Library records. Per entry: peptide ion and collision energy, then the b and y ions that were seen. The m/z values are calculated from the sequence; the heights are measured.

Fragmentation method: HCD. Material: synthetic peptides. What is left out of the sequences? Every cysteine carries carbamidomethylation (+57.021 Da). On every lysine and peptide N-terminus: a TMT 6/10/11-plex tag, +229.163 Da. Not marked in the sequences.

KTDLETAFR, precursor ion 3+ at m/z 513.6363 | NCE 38
175.12 | 59 "y1" / 294.22 | 7 "b1++" / 322.19 | 4 "y2" /
344.74 | 4 "b2++" / 393.22 | 5 "y3" / 402.26 | 100 "b3++" /
458.80 | 15 "b4++" / 494.27 | 22 "y4" / 523.32 | 45 "b5++" /
573.84 | 36 "b6++" / 609.36 | 21 "b7++" / 623.31 | 6 "y5" /
682.89 | 9 "b8++" / 736.40 | 28 "y6" / 803.50 | 1 "b3" /
851.43 | 3 "y7" / 952.47 | 7 "y8" / 1045.63 | 1 "b5"

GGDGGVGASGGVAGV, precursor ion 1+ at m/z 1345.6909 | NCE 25
287.19 | 2 "b1" / 344.21 | 3 "b2" / 459.24 | 100 "b3" /
516.26 | 6 "b4" / 546.29 | 2 "y7" / 573.28 | 7 "b5" /
672.35 | 45 "b6" / 674.35 | 4 "y9" / 729.37 | 15 "b7" /
773.42 | 2 "y10" / 800.41 | 41 "b8" / 830.44 | 2 "y11" /
887.46 | 51 "y12" / 944.46 | 17 "b10" / 1001.48 | 21 "b11" /
1002.49 | 2 "y13" / 1059.51 | 5 "y14" / 1100.55 | 69 "b12" /
1171.59 | 61 "b13" / 1228.61 | 22 "b14"

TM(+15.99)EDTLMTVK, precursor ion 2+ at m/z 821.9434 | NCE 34
331.22 | 33 "b1" / 376.28 | 100 "y1" / 475.34 | 32 "y2" /
478.25 | 5 "b2" / 576.39 | 42 "y3" / 607.30 | 6 "b3" /
707.43 | 33 "y4" / 722.32 | 23 "b4" / 820.52 | 21 "y5" /
823.37 | 10 "b5" / 921.56 | 45 "y6" / 936.45 | 11 "b6" /
1036.59 | 9 "y7" / 1067.49 | 10 "b7" / 1165.63 | 8 "y8" /
1168.54 | 6 "b8" / 1267.61 | 6 "b9"